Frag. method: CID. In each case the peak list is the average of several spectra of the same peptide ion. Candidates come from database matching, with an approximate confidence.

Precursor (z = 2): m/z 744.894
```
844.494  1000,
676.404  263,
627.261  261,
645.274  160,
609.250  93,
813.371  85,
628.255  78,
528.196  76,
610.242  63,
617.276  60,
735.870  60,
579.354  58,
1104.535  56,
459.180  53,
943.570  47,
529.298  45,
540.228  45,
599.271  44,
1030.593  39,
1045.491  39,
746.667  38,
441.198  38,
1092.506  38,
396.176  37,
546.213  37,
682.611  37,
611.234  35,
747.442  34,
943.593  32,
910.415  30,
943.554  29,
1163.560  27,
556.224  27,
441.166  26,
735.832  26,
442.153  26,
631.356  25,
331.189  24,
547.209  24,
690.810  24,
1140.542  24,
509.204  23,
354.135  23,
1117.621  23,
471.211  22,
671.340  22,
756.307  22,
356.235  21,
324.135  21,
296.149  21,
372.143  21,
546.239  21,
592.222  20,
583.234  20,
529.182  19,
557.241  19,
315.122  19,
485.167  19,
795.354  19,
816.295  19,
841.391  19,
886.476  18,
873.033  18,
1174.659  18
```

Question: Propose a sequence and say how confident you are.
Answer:
1. ADQGSSVPAPPPPLR - 99%

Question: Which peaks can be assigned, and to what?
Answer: 315.122 (b3), 354.135 (b4-H2O), 372.143 (b4), 441.166 (b5-H2O), 442.153 (b5-NH3), 459.180 (b5), 528.196 (b6-H2O), 529.182 (b6-NH3), 546.213 (b6), 547.209 (b6 isotope), 579.354 (y5), 617.276 (a7), 627.261 (b7-H2O), 628.255 (b7-NH3), 645.274 (b7), 676.404 (y6), 735.870 (p-H2O++), 747.442 (y7), 795.354 (b9-H2O), 813.371 (b9), 844.494 (y8), 910.415 (b10), 943.570 (y9), 1030.593 (y10), 1104.535 (b12), 1117.621 (y11), 1174.659 (y12)